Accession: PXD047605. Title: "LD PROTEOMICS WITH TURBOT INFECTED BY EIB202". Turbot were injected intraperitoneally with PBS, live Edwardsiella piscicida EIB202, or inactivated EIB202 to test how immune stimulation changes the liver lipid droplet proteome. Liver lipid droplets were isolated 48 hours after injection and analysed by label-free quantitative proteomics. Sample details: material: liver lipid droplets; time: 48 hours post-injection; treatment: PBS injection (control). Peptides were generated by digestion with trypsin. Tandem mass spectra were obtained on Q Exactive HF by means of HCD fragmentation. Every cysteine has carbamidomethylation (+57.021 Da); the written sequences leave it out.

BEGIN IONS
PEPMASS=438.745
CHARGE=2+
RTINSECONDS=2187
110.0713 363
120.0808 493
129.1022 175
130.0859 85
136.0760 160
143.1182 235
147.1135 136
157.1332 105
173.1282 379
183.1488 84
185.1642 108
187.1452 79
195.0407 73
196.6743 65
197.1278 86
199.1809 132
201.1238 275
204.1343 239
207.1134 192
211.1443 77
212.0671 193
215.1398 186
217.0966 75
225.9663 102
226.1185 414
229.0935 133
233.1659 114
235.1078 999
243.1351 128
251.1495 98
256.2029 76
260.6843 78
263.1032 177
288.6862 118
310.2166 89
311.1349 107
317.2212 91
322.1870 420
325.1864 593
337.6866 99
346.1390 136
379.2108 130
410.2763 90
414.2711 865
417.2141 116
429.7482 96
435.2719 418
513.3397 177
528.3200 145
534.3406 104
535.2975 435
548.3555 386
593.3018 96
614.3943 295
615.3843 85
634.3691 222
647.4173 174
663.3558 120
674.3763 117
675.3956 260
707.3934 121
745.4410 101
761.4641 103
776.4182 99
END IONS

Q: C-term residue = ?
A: Lysine, i.e. K.

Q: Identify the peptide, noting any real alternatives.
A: DFTVPIGK 99%

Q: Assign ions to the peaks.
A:
| m/z | ion |
|---|---|
| 120.0808 | immonium F |
| 129.1022 | y1-H2O |
| 130.0859 | y1-NH3 |
| 147.1135 | y1 |
| 204.1343 | y2 |
| 235.1078 | a2 |
| 263.1032 | b2 |
| 317.2212 | y3 |
| 346.1390 | b3-H2O |
| 414.2711 | y4 |
| 429.7482 | parent-H2O(2+) |
| 513.3397 | y5 |
| 614.3943 | y6 |
| 761.4641 | y7 |